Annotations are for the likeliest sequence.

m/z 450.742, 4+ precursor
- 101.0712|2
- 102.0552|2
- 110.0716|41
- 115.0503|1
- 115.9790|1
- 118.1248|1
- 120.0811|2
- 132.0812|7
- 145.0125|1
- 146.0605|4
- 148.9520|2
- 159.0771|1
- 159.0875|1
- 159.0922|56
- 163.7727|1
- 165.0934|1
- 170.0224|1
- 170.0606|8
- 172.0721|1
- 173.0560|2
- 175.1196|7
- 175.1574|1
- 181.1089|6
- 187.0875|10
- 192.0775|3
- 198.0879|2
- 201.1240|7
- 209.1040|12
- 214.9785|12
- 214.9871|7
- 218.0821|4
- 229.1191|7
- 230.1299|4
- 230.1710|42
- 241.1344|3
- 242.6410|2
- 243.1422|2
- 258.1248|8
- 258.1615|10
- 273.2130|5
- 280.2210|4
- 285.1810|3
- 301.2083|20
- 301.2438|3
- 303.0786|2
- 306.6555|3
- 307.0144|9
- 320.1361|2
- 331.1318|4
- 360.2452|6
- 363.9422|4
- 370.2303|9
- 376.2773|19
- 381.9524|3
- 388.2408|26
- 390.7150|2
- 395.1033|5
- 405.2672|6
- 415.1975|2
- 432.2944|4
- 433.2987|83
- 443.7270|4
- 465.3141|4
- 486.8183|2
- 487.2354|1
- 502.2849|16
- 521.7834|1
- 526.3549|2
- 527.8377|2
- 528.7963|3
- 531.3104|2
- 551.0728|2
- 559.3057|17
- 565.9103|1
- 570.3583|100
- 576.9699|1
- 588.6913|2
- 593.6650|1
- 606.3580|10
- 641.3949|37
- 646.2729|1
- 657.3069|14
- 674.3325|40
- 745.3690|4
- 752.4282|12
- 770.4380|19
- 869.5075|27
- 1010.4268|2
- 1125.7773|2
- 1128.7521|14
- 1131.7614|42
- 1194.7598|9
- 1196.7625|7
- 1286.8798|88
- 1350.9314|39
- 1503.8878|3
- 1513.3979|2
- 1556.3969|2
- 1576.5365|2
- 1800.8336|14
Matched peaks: 570.3583 y3+ | 433.2987 y2+ | 159.0922 immonium W | 230.1710 cleaved tag | 110.0716 immonium H | 674.3325 b5+ | 641.3949 y4+ | 869.5075 y6+ | 388.2408 b2+ | 301.2083 b1+ | 770.4380 y5+ | 376.2773 y1+ | 559.3057 b4+ | 502.2849 b3+ | 657.3069 b5-NH3+ | 752.4282 y5-H2O+ | 209.1040 internal AH | 370.2303 b2-H2O+ | 258.1248 internal AW | 201.1240 internal VE-CO | 229.1191 internal VE | 181.1089 internal AH-CO | 360.2452 a2+ | 273.2130 a1+ | 745.3690 b6+ | 230.1299 internal AW-CO | 415.1975 internal WVE | 102.0552 immonium E | 531.3104 a4+ | 173.0560 internal GD | 172.0721 internal NG
Proposed peptide: [+229.1629]-ASNGDAWVEAHGK[+229.1629] - 99%
Modifications: a TMT 6/10/11-plex tag on the N-terminus and a TMT 6/10/11-plex tag on K13; Share of listed intensity explained: 61%; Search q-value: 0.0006; Protein: Stress-70 protein, mitochondrial (HSPA9, P38646); Location: 147-159; Neutral mass: 1798.939 Da; Order not fixed by the main ion series: none

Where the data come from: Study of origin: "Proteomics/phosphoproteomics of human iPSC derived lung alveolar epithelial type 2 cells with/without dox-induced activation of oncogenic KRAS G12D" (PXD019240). organism=Homo sapiens. Sample conditions: strain: iPSC line with NKX2-1 GFP and SFTPC tdTomato reporters; material: iPSC-derived alveolar epithelial type 2 cells; genotype: doxycycline-inducible KRAS G12D in AAVS1; extract: whole proteome; tmt mix: doxycycline vs vehicle. Digestion enzyme: trypsin. The measurements were made on Q Exactive HF-X. Fragment peaks have been charge-reduced to 1+ wherever their charge could be determined.